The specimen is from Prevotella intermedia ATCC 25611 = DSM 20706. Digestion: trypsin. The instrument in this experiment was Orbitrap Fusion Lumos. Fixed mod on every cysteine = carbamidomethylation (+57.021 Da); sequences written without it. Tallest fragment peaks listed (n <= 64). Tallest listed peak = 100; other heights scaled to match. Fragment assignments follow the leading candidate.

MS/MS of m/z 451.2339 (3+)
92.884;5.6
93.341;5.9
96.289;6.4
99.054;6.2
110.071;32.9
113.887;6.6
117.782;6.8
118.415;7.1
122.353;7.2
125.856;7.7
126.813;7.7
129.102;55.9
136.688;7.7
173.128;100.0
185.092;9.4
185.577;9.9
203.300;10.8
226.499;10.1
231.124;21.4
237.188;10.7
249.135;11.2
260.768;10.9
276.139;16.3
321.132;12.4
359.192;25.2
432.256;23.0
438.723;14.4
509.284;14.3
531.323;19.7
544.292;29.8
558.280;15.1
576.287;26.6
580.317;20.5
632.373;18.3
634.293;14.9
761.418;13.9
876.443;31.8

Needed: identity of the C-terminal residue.
Lysine, i.e. K.

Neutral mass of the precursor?
1350.680 Da, where the mass equals 3 times (m/z − 1.00728).

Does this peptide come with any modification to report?
Yes, list oxidation on M3.

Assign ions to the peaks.
432.256,y3
531.323,y4
632.373,y5
761.418,y6
876.443,y7
438.723,y7++
576.287,y9++
129.102,y1-H2O
544.292,y9-CH4SO++
173.128,a2

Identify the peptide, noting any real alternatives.
TVM(ox)KDETVERK
P(correct): 99%

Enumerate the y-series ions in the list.
y3, y4, y5, y6, y7 and y9.